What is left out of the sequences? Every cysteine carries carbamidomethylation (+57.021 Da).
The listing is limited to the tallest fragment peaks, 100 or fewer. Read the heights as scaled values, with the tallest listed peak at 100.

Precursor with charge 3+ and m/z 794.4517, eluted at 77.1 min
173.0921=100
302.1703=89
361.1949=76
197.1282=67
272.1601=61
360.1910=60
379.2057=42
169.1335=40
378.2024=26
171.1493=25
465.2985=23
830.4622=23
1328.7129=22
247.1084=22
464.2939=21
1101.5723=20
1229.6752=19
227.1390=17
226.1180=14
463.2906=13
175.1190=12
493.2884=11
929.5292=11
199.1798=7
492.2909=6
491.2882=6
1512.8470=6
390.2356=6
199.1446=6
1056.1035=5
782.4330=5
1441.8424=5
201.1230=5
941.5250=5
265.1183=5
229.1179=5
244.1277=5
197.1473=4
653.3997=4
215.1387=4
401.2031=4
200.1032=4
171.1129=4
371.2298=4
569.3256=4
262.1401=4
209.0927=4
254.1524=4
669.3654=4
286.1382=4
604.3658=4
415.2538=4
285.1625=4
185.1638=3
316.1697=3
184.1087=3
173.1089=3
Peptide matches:
1. TAVVEGLAQAIVKGDVPETLKDK (almost certain, 99%)
Modifications: none | Intensity explained: 28% | Cleavages seen: 10 of 22 | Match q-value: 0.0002 | Measured neutral mass: 2380.333 Da | Stretches of unproven order: T1-A2, E5-V12, G14-D15, P17-E18, T19-L20, D22-K23
Peak labels: 173.0921 (b2), 272.1601 (b3), 830.4622 (y7), 1101.5723 (y10), 1229.6752 (y11), 929.5292 (y8), 390.2356 (y3), 244.1277 (y2-H2O), 371.2298 (b4), 569.3256 (PETLK internal), 262.1401 (y2), 254.1524 (b3-H2O), 286.1382 (VEG internal), 604.3658 (y5)

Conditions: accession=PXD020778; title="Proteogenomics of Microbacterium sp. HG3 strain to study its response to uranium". The sample analysed here came from Microbacterium sp. Conditions of this sample: strain: HG3. The digesting enzyme was trypsin. For these measurements the instrument was Q Exactive HF.